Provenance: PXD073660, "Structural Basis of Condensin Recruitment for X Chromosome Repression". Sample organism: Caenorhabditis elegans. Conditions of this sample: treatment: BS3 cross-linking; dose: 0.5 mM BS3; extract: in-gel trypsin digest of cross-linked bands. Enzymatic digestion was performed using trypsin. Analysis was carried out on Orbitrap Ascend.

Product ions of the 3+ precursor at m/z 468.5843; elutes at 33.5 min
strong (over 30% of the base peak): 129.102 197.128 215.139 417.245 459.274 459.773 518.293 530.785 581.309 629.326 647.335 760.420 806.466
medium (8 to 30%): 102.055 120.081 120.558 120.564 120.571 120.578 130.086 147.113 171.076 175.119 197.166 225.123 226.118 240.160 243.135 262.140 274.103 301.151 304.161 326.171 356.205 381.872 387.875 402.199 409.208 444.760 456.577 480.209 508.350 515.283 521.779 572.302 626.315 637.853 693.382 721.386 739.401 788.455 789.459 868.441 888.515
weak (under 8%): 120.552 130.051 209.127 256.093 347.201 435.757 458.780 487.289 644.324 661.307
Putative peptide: ELTD(+57.02)KIETLER
Confidence in the match: 85%
Other possibilities: another sequence or form (prob. 15%)
Calculated mass: 1402.7304 Da | Error: +0.5 ppm | Explained intensity: 58% | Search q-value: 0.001 | Protein match: Mitotic chromosome and X-chromosome-associated protein mix-1 (mix-1, Q09591) | Location: 986-996 | Order not fixed by the main ion series: none
Fragment assignments: y1 at 175.119, y2 at 304.161, y3 at 417.245, y3++ at 209.127, y4 at 518.293, y5 at 647.335, y6 at 760.420, y7 at 888.515, y7++ at 444.760, y8++ at 530.785, y9++ at 581.309, y9+++ at 387.875, y10++ at 637.853, b2 at 243.135, b5 at 644.324, y5-H2O at 629.326, y7-H2O++ at 435.757, y8-H2O++ at 521.779, y9-H2O++ at 572.302, b2-H2O at 225.123, b3-H2O at 326.171, b5-H2O at 626.315, b6-H2O at 739.401, b7-H2O at 868.441, a1 at 102.055, a2 at 215.139, internal TD(+57.02)-H2O at 256.093, internal TD(+57.02) at 274.103, internal D(+57.02)K at 301.151, internal TD(+57.02)K at 402.199, internal LTD(+57.02)K at 515.283